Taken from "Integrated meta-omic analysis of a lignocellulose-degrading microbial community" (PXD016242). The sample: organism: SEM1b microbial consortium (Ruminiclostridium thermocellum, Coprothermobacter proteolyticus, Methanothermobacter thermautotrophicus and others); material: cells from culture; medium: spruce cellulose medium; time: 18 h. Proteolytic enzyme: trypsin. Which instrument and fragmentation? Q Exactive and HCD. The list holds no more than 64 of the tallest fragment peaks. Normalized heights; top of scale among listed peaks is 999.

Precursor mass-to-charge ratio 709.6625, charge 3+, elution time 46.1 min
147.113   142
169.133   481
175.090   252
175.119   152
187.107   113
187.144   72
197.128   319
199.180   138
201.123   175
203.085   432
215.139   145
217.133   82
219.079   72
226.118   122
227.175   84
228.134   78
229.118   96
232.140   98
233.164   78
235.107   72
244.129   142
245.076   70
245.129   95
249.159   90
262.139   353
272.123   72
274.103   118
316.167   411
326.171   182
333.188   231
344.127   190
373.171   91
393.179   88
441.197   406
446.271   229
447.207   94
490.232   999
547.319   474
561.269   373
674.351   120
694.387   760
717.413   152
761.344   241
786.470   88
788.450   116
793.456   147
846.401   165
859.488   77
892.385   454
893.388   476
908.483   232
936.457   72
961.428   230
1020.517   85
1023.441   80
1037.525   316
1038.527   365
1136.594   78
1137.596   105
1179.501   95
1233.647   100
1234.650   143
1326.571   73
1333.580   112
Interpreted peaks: y1 +K 147.113; y2 +D 262.139; y3 +M 393.179; y4 +P 490.232; y5 +A 561.269; y6 +I 674.351; y8 +GD 846.401; y9 +D 961.428; y11 +SM 1179.501; y12 +F 1326.571; b2 +AM 203.085; b3 +I 316.167; y2-18 244.129; a2 175.090; int(DGV) 272.123; int(TDG) 274.103; int(PMD) 344.127; int(TDGV) 373.171
Possible identities: {"AMIITDGVFSMDGDIAPMDK": "near certain, 99%"}
Mass error: -3.6 ppm | Intensity explained: 34% | Backbone bonds with an ion: 12 of 19 | Taxon: Coprothermobacter proteolyticus | Neutral mass: 2125.966 Da